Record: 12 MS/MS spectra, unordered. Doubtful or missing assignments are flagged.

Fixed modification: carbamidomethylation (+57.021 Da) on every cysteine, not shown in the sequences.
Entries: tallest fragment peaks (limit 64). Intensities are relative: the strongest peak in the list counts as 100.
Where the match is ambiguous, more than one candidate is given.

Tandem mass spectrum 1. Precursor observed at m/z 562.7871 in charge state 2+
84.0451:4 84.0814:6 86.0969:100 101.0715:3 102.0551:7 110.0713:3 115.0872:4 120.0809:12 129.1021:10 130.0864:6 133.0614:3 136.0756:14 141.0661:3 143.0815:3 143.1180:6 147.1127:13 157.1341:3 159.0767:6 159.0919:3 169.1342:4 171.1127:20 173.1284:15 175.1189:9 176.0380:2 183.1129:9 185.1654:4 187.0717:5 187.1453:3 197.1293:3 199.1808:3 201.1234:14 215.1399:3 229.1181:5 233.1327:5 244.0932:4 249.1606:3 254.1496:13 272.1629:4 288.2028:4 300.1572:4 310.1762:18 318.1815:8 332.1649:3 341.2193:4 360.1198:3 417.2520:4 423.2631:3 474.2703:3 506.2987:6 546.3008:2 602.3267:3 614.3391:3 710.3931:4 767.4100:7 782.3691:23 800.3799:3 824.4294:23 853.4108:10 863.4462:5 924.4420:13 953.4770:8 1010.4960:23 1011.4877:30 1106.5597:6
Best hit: LSAYENRSGK
Confidence in the match: 0.30
Alternative assignments: M(ox)IAICTELR as its M+2 isotope (0.10)
Fragment assignments, taking the likeliest candidate: 84.05 [imm. E-H2O], 84.08 [imm. K-NH3], 86.10 [imm. L/I], 102.06 [imm. E], 129.10 [y_1-H2O], 130.09 [y_1-NH3], 136.08 [imm. Y], 141.07 [SA-H2O internal], 147.11 [y_1], 159.08 [SA internal], 173.13 [a_2], 183.11 [b_2-H2O], 201.12 [b_2], 244.09 [EN internal], 254.15 [b_3-H2O], 272.16 [b_3], 853.41 [y_7], 924.44 [y_8], 1011.49 [y_9]

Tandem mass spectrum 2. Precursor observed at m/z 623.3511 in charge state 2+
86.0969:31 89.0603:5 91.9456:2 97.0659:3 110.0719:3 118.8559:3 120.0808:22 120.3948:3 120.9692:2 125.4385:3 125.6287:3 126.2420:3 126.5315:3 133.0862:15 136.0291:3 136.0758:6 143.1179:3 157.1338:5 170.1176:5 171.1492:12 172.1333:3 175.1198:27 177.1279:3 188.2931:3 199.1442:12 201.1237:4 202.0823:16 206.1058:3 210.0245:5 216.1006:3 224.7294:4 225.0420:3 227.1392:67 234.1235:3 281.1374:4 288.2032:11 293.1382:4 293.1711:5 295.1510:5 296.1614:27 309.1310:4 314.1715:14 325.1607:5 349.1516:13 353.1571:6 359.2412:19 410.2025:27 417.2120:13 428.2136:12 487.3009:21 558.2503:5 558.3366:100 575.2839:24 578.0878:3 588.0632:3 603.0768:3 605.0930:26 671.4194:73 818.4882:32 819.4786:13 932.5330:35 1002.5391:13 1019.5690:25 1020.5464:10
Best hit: (fo)-VVSNFIAQALR
Confidence in the match: 0.85
Chemical formula: C56H92N16O16; Theoretical neutral mass: 1244.6877 Da; Bond coverage: 9 of 10; Order not fixed by the main ion series: V1-V2
Fragment assignments: 86.10 [imm. L/I], 120.08 [imm. F], 175.12 [y_1], 199.14 [a_2], 202.08 [SN internal], 227.14 [b_2], 288.20 [y_2], 296.16 [b_3-H2O], 314.17 [b_3], 349.15 [SNF internal], 359.24 [y_3], 410.20 [b_4-H2O], 428.21 [b_4], 487.30 [y_4], 558.25 [b_5-NH3], 558.34 [y_5], 575.28 [b_5], 671.42 [y_6], 818.49 [y_7], 932.53 [y_8], 1002.54 [y_9-NH3], 1019.57 [y_9]

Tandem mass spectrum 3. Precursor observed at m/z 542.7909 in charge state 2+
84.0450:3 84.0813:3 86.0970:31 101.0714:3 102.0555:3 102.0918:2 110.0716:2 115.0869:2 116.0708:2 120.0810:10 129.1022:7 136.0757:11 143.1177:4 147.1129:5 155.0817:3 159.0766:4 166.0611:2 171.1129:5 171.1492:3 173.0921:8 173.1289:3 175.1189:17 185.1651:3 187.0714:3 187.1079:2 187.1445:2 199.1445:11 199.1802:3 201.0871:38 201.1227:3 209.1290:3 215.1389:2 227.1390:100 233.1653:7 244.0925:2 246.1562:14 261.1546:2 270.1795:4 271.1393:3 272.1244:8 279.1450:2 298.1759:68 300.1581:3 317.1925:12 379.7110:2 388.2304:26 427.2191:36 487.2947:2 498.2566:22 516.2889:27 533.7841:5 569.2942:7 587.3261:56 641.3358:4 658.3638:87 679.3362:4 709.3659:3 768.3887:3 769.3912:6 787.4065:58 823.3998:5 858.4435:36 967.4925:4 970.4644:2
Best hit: (fo)-VVAEAAQAAAR
Confidence in the match: 0.90
Chemical formula: C45H77N15O16; Theoretical neutral mass: 1083.5673 Da; Bond coverage: 9 of 10; Order not fixed by the main ion series: V1-V2
Fragment assignments: 84.05 [imm. E-H2O], 101.07 [imm. Q], 102.06 [imm. E], 143.12 [VA-CO internal], 171.11 [VA internal], 173.09 [AE-CO internal], 175.12 [y_1], 199.14 [a_2], 201.09 [AE internal], 209.13 [b_2-H2O], 227.14 [b_2], 246.16 [y_2], 270.18 [a_3], 271.14 [AAQ internal], 272.12 [AEA internal], 298.18 [b_3], 300.16 [VAE internal], 317.19 [y_3], 388.23 [y_4], 427.22 [b_4], 498.26 [b_5], 516.29 [y_5], 533.78 [parent-H2O++], 569.29 [b_6], 587.33 [y_6], 641.34 [y_7-NH3], 658.36 [y_7], 679.34 [b_7-H2O], 768.39 [b_8], 769.39 [y_8-H2O], 787.41 [y_8], 858.44 [y_9]

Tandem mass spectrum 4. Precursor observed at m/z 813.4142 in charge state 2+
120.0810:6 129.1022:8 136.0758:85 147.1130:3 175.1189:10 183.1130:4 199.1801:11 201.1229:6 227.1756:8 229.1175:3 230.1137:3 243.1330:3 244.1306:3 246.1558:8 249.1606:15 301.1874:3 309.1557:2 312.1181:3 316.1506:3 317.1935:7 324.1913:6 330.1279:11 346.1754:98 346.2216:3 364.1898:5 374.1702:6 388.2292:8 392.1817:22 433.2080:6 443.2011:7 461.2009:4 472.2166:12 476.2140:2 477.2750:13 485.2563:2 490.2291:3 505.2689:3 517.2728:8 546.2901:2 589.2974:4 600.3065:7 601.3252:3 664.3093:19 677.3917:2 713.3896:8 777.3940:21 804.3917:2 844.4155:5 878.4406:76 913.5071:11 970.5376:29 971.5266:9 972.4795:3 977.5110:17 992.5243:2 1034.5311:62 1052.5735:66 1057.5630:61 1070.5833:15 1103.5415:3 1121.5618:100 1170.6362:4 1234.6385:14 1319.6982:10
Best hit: (fo)-LSYLSGVTIM(ox)EAAAR
Confidence in the match: 0.45
Alternative assignments: LS(fo)YLSGVTIM(ox)EAAAR (0.20)
Fragment assignments, taking the likeliest candidate: 136.08 [imm. Y], 175.12 [y_1], 201.12 [a_2], 229.12 [b_2], 244.13 [SGV internal], 246.16 [y_2], 317.19 [y_3], 364.19 [a_3], 374.17 [b_3-H2O], 388.23 [y_4], 392.18 [b_3], 505.27 [b_4], 517.27 [y_5], 600.31 [y_6-CH4SO], 664.31 [y_6], 713.39 [y_7-CH4SO], 777.39 [y_7], 878.44 [y_8], 913.51 [y_9-CH4SO], 970.54 [y_10-CH4SO], 977.51 [y_9], 1034.53 [y_10], 1057.56 [y_11-CH4SO], 1103.54 [y_11-H2O], 1121.56 [y_11], 1234.64 [y_12]

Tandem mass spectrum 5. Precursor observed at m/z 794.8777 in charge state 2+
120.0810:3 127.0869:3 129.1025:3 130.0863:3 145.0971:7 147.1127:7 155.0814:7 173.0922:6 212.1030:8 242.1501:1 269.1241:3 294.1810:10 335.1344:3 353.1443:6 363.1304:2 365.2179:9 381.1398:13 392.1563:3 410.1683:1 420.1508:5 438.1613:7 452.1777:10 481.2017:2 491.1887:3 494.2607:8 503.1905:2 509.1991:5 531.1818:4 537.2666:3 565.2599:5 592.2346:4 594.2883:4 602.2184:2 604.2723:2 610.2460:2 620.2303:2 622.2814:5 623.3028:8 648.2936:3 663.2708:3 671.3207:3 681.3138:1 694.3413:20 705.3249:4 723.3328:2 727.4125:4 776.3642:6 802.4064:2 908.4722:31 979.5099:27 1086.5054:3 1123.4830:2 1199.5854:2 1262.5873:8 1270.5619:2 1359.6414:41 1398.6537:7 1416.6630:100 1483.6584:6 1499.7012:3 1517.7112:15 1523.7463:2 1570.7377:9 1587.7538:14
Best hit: ATGPN(-nh3)GEALTAEEAFK
Confidence in the match: 0.70
Fragment assignments: 120.08 [imm. F], 129.10 [y_1-H2O], 130.09 [y_1-NH3], 145.10 [a_2], 147.11 [y_1], 155.08 [b_2-H2O], 173.09 [b_2], 212.10 [b_3-H2O], 294.18 [y_2], 353.14 [TGPN(-nh3) internal], 365.22 [y_3], 381.14 [PN(-nh3)GE internal], 452.18 [PN(-nh3)GEA internal], 481.20 [b_6], 494.26 [y_4], 565.26 [PN(-nh3)GEAL internal], 592.23 [b_7-H2O], 610.25 [b_7], 623.30 [y_5], 663.27 [b_8-H2O], 671.32 [y_13-H2O++], 694.34 [y_6], 776.36 [b_9-H2O], 908.47 [y_8], 979.51 [y_9], 1262.59 [y_12], 1359.64 [y_13], 1398.65 [y_14-H2O], 1416.66 [y_14], 1499.70 [y_15-H2O], 1517.71 [y_15]

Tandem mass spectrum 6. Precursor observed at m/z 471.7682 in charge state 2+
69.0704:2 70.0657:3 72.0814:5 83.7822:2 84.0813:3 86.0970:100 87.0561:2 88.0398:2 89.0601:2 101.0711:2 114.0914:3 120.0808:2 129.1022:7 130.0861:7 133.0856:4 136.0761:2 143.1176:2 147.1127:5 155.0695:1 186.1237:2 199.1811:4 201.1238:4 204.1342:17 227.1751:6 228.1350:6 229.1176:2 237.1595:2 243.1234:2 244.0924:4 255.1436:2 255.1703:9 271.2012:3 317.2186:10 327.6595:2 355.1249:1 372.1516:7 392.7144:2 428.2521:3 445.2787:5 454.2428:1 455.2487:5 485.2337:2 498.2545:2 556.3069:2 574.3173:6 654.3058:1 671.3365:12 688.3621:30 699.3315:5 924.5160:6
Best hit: (fo)-IINEQLGK
Confidence in the match: 0.85
Chemical formula: C41H71N11O14; Theoretical neutral mass: 941.5182 Da; Bond coverage: 6 of 7; Order not fixed by the main ion series: I1-I2
Fragment assignments: 84.08 [imm. K-NH3], 86.10 [imm. L/I], 87.06 [imm. N], 101.07 [imm. Q], 114.09 [a_1], 129.10 [y_1-H2O], 130.09 [y_1-NH3], 147.11 [y_1], 186.12 [y_2-H2O], 204.13 [y_2], 227.18 [a_2], 228.14 [IN internal], 237.16 [b_2-H2O], 244.09 [NE internal], 255.17 [b_2], 317.22 [y_3], 372.15 [NEQ internal], 392.71 [y_7-NH3++], 428.25 [y_4-NH3], 445.28 [y_4], 485.23 [INEQ internal], 498.25 [b_4], 556.31 [y_5-H2O], 574.32 [y_5], 671.34 [y_6-NH3], 688.36 [y_6]

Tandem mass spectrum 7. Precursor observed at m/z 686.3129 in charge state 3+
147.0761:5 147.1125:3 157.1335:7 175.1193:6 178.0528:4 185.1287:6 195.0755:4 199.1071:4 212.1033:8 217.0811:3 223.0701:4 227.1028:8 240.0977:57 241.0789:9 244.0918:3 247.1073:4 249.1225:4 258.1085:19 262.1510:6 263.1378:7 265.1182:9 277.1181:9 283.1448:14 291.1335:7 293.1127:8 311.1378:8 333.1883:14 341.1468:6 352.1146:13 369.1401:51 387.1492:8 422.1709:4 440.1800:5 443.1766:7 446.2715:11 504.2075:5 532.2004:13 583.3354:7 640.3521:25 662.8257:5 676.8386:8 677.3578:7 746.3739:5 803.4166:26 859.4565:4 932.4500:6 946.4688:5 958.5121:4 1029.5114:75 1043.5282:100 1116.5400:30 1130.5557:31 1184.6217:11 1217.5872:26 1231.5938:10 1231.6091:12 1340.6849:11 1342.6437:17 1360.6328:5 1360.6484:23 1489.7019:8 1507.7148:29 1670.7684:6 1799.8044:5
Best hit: EQEYFETSPE(me)YGHLASR
Confidence in the match: 0.45
Alternative assignments: EQEYFE(me)TSPEYGHLASR (0.40)
From protein: Phragmoplastin DRP1C (DRP1C, Q8LF21)
Fragment assignments, taking the likeliest candidate: 157.13 [LA-CO internal], 175.12 [y_1], 185.13 [LA internal], 240.10 [b_2-H2O], 241.08 [b_2-NH3], 249.12 [FE-CO internal], 258.11 [b_2], 262.15 [y_2], 265.12 [EY-CO internal], 277.12 [FE internal], 283.14 [YF-CO internal], 293.11 [EY internal], 311.14 [YF internal], 333.19 [y_3], 369.14 [b_3-H2O], 387.15 [b_3], 422.17 [EYF-H2O internal], 440.18 [EYF internal], 446.27 [y_4], 532.20 [b_4-H2O], 583.34 [y_5], 640.35 [y_6], 803.42 [y_7], 946.47 [y_8], 1043.53 [y_9], 1130.56 [y_10], 1231.61 [y_11], 1342.64 [y_12-H2O], 1360.65 [y_12], 1489.70 [y_13-H2O], 1507.71 [y_13], 1670.77 [y_14], 1799.80 [y_15]

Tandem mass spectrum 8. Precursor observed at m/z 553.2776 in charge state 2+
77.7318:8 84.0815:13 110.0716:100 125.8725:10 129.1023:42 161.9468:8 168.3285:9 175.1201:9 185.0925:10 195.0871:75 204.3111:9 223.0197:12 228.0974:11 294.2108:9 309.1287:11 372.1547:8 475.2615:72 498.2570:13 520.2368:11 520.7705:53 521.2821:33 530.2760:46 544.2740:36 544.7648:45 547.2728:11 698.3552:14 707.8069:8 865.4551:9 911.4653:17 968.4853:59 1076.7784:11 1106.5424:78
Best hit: HGNVS(fo)ALHSR
Confidence in the match: 0.45
Alternative assignments: HGNVSALHS(fo)R (0.45)
Fragment assignments, taking the likeliest candidate: 110.07 [imm. H], 175.12 [y_1], 195.09 [b_2], 309.13 [b_3], 544.27 [parent-H2O++], 544.76 [parent-NH3++], 698.36 [y_6], 911.47 [y_8], 968.49 [y_9]

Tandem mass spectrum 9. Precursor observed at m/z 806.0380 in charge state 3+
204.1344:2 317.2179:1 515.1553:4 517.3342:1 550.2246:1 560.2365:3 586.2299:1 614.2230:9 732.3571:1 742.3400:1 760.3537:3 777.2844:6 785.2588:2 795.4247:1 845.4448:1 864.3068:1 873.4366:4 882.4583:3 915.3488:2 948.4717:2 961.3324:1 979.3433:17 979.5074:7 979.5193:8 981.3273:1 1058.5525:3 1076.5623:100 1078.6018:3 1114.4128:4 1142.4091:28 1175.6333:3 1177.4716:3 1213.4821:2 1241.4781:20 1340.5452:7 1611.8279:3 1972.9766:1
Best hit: (fo)-M(ox)DSHVYSDYVVPPSYDSLLGK
Confidence in the match: 0.55
Alternative assignments: M(ox)DS(fo)HVYSDYVVPPSYDSLLGK (0.30)
Fragment assignments, taking the likeliest candidate: 204.13 [y_2], 317.22 [y_3], 515.16 [b_4], 517.33 [y_5], 550.22 [b_5-CH4SO], 560.24 [PPSYD internal], 586.23 [a_5], 614.22 [b_5], 777.28 [b_6], 795.42 [y_7], 882.46 [y_8], 915.35 [b_8-CH4SO], 961.33 [b_8-H2O], 979.34 [b_8], 979.51 [y_9], 1058.55 [y_10-H2O], 1076.56 [y_10], 1114.41 [a_9], 1142.41 [b_9], 1175.63 [y_11], 1177.47 [b_10-CH4SO], 1213.48 [a_10], 1241.48 [b_10], 1340.55 [b_11]

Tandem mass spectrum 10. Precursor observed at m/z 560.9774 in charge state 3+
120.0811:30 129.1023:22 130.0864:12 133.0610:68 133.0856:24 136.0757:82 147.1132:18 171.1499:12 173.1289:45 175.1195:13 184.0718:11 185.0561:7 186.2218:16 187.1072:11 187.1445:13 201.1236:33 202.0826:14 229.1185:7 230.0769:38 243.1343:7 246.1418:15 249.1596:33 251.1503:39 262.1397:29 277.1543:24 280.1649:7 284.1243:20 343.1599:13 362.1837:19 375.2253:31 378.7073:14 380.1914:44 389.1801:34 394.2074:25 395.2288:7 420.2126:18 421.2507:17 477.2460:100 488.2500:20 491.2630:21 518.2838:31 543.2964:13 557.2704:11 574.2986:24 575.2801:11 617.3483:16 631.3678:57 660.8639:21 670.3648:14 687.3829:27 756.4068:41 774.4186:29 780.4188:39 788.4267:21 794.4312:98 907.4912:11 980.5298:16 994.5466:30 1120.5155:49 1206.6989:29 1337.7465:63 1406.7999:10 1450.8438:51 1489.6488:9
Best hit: HLEPPLSIYLE(me)LDK
Confidence in the match: 0.90
Chemical formula: C79H125N17O23; Theoretical neutral mass: 1679.9134 Da; Bond coverage: 12 of 13; Order not fixed by the main ion series: H1-L2
Fragment assignments: 129.10 [y_1-H2O], 130.09 [y_1-NH3], 136.08 [imm. Y], 147.11 [y_1], 173.13 [LS-CO internal], 201.12 [LS internal], 229.12 [LD internal], 243.13 [LE internal], 249.16 [IY-CO internal], 251.15 [b_2], 262.14 [y_2], 277.15 [IY internal], 362.18 [b_3-H2O], 375.23 [y_3], 378.71 [b_7-H2O++], 380.19 [b_3], 395.23 [PPLS internal], 420.21 [YLE(me) internal], 477.25 [b_4], 518.28 [y_4], 574.30 [b_5], 631.37 [y_5], 687.38 [b_6], 756.41 [b_7-H2O], 774.42 [b_7], 794.43 [y_6], 994.55 [y_8]

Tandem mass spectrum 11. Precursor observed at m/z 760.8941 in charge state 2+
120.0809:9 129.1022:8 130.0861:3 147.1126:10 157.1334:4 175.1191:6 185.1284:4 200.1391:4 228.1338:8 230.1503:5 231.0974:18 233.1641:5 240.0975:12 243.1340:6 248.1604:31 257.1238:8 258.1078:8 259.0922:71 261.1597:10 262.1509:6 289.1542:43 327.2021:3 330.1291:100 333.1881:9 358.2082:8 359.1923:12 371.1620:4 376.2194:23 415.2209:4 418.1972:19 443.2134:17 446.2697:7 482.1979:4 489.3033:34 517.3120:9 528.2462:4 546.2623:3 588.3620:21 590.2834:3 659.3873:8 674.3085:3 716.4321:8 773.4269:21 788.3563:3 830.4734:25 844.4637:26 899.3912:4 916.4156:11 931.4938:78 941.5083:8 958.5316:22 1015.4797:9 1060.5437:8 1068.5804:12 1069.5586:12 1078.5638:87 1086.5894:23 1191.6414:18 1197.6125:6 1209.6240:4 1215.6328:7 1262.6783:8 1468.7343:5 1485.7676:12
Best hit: unidentified

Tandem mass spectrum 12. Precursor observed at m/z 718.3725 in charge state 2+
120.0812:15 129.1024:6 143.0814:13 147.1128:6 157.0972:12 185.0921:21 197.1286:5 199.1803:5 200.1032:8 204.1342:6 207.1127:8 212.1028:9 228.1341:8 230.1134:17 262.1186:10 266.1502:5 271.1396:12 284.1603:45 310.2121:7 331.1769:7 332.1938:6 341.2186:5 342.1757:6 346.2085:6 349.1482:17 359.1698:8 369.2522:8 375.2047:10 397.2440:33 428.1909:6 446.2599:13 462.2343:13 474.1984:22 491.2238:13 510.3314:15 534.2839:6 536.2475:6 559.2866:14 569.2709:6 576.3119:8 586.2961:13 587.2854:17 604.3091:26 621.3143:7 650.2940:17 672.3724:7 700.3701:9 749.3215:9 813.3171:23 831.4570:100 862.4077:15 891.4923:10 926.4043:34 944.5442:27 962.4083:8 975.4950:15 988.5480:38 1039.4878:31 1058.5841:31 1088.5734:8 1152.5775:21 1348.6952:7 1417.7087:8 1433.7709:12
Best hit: SPVLLLM(diox)GGGM(ox)GAGK
Confidence in the match: 0.90
Chemical formula: C60H106N16O20S2; Theoretical neutral mass: 1434.7211 Da; Bond coverage: 11 of 14; Order not fixed by the main ion series: G10-M11, G12-A13
Fragment assignments: 129.10 [y_1-H2O], 147.11 [y_1], 157.10 [a_2], 185.09 [b_2], 204.13 [y_2], 266.15 [b_3-H2O], 284.16 [b_3], 310.21 [PVL internal], 332.19 [y_4], 369.25 [a_4], 397.24 [b_4], 510.33 [b_5], 536.25 [y_6], 586.30 [y_8-CH4SO], 650.29 [y_8], 749.32 [y_9-CH4SO], 813.32 [y_9], 862.41 [y_10-CH4SO], 926.40 [y_10], 975.50 [y_11-CH4SO], 1039.49 [y_11], 1088.57 [y_12-CH4SO], 1152.58 [y_12], 1348.70 [y_14]

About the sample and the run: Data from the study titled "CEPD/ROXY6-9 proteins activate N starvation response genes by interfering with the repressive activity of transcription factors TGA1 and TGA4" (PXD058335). This sample is of Arabidopsis thaliana origin. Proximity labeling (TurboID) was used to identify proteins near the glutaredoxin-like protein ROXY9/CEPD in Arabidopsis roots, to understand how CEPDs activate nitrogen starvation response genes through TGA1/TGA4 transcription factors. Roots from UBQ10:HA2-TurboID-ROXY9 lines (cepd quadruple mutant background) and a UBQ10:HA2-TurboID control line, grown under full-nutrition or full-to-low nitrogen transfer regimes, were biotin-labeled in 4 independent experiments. Peptides were generated by digestion with trypsin. The data come from Q Exactive HF. The peak lists were processed by MaxQuant, which moves fragments of known charge to their 1+ m/z.